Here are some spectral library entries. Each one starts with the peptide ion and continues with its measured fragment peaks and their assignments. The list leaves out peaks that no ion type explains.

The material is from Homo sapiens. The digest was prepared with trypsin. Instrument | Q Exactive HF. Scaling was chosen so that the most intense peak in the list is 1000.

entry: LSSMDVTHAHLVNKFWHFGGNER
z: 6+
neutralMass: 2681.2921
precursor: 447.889
peak_mz: [102.055, 104.053, 110.072, 120.081, 147.076, 173.128, 175.072, 175.119, 191.084, 209.104, 219.080, 239.114, 251.147, 270.145, 287.132, 310.150, 334.102, 408.689, 475.224, 532.244, 575.256, 661.297, 679.313, 696.328, 745.859, 755.368, 799.339, 802.404, 816.368, 862.411, 870.927, 1002.448]
rel_int: [83, 486, 586, 457, 345, 146, 90, 122, 356, 148, 108, 304, 84, 184, 84, 73, 116, 362, 125, 730, 108, 115, 1000, 116, 87, 98, 88, 146, 320, 84, 103, 333]
ann: ["imm E", "imm M", "imm H", "imm F", "int. SS-CO", "a2", "int. SS", "y1", "int. SM-CO", "int. HA", "int. SM", "int. TH", "int. HL", "b3-H2O", "y2-NH3", "int. THA", "int. SMD", "y7^2", "y4", "y5", "y9^2", "y6-H2O", "y6", "y11^2", "y12^2", "y19^3", "y7-NH3", "y13^2", "y7", "y14-NH3^2", "y14^2", "y8"]
Confidence: 0.99

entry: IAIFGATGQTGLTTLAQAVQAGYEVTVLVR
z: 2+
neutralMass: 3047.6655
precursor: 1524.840
peak_mz: [120.081, 175.119, 185.128, 230.113, 274.187, 276.132, 287.135, 298.212, 313.187, 318.180, 387.272, 389.217, 486.339, 587.385, 656.373, 674.380, 686.457, 815.508, 841.457, 859.462, 942.503, 960.500, 978.550, 999.518, 1017.530, 1035.579, 1106.620, 1112.604, 1113.603, 1217.643, 1234.677, 1333.747, 1404.786, 1532.836, 1603.880, 1817.986, 1919.080, 2032.124]
rel_int: [136, 602, 278, 54, 216, 70, 62, 229, 86, 67, 702, 137, 255, 531, 140, 72, 316, 252, 72, 160, 58, 79, 183, 55, 194, 1000, 695, 50, 55, 178, 914, 597, 581, 514, 768, 217, 311, 52]
ann: ["imm F", "y1", "b2", "int. QT", "y2", "int. FGA", "int. TGQ", "b3", "int. LAQ", "int. IFG", "y3", "int. AIFG", "y4", "y5", "b7-H2O", "b7", "y6", "y7", "b9-H2O", "b9", "b10-H2O", "b10", "y8", "b11-H2O", "b11", "y9", "y10", "b12-H2O", "b12-NH3", "y11-NH3", "y11", "y12", "y13", "y14", "y15", "y17", "y18", "y19"]
Confidence: 0.99